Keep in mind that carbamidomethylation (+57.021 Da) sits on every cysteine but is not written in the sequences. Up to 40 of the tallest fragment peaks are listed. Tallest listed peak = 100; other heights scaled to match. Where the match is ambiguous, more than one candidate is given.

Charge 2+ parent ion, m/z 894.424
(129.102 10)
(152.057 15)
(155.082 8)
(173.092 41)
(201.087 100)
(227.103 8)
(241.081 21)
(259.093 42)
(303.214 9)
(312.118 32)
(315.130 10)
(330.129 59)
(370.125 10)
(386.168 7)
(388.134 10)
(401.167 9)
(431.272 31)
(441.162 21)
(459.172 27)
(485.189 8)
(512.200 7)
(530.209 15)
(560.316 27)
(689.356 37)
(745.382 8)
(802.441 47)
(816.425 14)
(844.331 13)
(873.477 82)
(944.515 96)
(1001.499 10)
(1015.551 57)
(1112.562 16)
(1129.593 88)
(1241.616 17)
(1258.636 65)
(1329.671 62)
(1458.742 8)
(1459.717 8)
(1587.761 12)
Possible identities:
- AEEEAENAAALEEQRK | 99%
Molecular formula: C72H118N22O31
Calculated mass: 1786.8333 Da
Backbone bonds with an ion: 13 of 15
Neutral mass: 1786.833 Da
Residues whose order the peaks leave open: A1-E2, R15-K16
Marked peaks:
(129.102 10) y1-18
(152.057 15) ?
(155.082 8) ?
(173.092 41) a2
(201.087 100) b2
(227.103 8) ?
(241.081 21) internal EE-18
(259.093 42) internal EE
(303.214 9) y2
(312.118 32) b3-18
(315.130 10) internal AEN
(330.129 59) b3
(370.125 10) internal EEE-18
(386.168 7) internal AENA
(388.134 10) internal EEE
(401.167 9) ?
(431.272 31) y3
(441.162 21) b4-18
(459.172 27) b4
(485.189 8) ?
(512.200 7) b5-18
(530.209 15) b5
(560.316 27) y4
(689.356 37) y5
(745.382 8) ?
(802.441 47) y6
(816.425 14) ?
(844.331 13) b8
(873.477 82) y7
(944.515 96) y8
(1001.499 10) ?
(1015.551 57) y9
(1112.562 16) y10-17
(1129.593 88) y10
(1241.616 17) y11-17
(1258.636 65) y11
(1329.671 62) y12
(1458.742 8) ?
(1459.717 8) ?
(1587.761 12) y14

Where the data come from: The study's record names Spodoptera frugiperda and Trichoplusia ni. Protein cleavage by trypsin. Charge deconvolution was applied to those fragments whose charge was readable.